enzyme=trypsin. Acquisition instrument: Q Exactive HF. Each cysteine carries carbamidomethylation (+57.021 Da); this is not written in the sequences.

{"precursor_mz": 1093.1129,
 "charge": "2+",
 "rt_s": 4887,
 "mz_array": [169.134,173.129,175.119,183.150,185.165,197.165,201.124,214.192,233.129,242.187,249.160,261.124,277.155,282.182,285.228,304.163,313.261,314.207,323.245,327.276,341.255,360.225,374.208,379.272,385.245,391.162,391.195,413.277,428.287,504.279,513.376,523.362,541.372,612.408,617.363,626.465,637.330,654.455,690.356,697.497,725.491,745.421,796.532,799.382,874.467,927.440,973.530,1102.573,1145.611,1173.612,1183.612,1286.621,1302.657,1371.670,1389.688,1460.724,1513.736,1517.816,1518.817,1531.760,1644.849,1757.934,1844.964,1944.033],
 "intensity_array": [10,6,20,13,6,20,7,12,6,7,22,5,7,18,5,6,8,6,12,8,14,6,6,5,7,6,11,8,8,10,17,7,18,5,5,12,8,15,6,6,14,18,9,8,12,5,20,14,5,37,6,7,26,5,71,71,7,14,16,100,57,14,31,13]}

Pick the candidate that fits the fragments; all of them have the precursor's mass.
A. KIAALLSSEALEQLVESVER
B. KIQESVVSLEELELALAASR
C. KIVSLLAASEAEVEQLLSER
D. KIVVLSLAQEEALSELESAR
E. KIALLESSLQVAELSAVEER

Best fit: C
The b and y ion matches total 4 for A, 3 for B, 25 for C, 5 for D and 5 for E.

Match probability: 0.99
Peak identities:
m/z 173.13: internal-SL-CO
m/z 175.12: y1
m/z 201.12: internal-SL
m/z 214.19: a2
m/z 242.19: b2
m/z 304.16: y2
m/z 313.26: a3
m/z 314.21: internal-SLL
m/z 323.25: b3-H2O
m/z 341.26: b3
m/z 385.25: internal-SLLA
m/z 391.20: y3
m/z 413.28: internal-IVSL
m/z 428.29: b4
m/z 504.28: y4
m/z 513.38: a5
m/z 523.36: b5-H2O
m/z 541.37: b5
m/z 617.36: y5
m/z 626.47: a6
m/z 654.46: b6
m/z 697.50: a7
m/z 725.49: b7
m/z 745.42: y6
m/z 796.53: b8
m/z 874.47: y7
m/z 973.53: y8
m/z 1102.57: y9
m/z 1173.61: y10
m/z 1302.66: y11
m/z 1371.67: y12-H2O
m/z 1389.69: y12
m/z 1460.72: y13
m/z 1531.76: y14
m/z 1644.85: y15
m/z 1757.93: y16
m/z 1844.96: y17
m/z 1944.03: y18